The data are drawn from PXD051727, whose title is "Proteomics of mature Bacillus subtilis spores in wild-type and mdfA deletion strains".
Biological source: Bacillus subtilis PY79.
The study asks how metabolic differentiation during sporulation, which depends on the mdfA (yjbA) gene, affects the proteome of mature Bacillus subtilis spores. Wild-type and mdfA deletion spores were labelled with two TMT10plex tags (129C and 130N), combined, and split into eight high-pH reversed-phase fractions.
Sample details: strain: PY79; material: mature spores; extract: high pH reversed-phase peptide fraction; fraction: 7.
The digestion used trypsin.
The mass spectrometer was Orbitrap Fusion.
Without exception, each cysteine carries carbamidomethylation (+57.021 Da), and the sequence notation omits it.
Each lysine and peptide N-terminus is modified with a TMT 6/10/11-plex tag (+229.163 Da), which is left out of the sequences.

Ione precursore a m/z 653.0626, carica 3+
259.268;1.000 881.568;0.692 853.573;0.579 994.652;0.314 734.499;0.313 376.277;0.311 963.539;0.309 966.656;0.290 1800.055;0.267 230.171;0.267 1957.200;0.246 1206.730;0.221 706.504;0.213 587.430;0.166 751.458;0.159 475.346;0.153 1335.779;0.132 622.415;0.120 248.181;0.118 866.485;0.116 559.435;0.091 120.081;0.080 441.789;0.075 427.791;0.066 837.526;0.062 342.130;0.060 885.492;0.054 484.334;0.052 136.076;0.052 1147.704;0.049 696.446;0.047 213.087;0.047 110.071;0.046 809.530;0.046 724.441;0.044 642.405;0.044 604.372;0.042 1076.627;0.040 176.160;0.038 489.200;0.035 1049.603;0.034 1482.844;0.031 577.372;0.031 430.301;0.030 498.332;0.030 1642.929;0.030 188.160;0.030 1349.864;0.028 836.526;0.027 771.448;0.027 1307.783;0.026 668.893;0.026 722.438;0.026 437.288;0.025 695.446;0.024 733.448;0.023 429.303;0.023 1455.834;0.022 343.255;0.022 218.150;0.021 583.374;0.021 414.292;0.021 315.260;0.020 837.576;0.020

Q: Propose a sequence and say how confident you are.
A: KFFLPDEFVK
Estimated confidence: 0.99

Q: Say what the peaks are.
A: 120.081 immonium F | 213.087 internal PD | 230.171 tag ion | 342.130 internal PDE | 376.277 y1 | 475.346 y2 | 489.200 internal PDEF | 559.435 a1 | 587.430 b1 | 622.415 y3 | 706.504 a2 | 733.448 y4-H2O | 734.499 b2 | 751.458 y4 | 853.573 a3 | 866.485 y5 | 881.568 b3 | 963.539 y6 | 966.656 a4 | 994.652 b4 | 1076.627 y7 | 1206.730 b6 | 1307.783 a7 | 1335.779 b7 | 1482.844 b8

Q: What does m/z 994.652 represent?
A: The peak at m/z 994.652 is assigned to b4, which represents the first 4 residues (KFFL), charge 1+.

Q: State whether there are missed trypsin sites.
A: Cleavage was missed after K1, for a total of 1.

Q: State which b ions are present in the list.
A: b1, b2, b3, b4, b6, b7 and b8.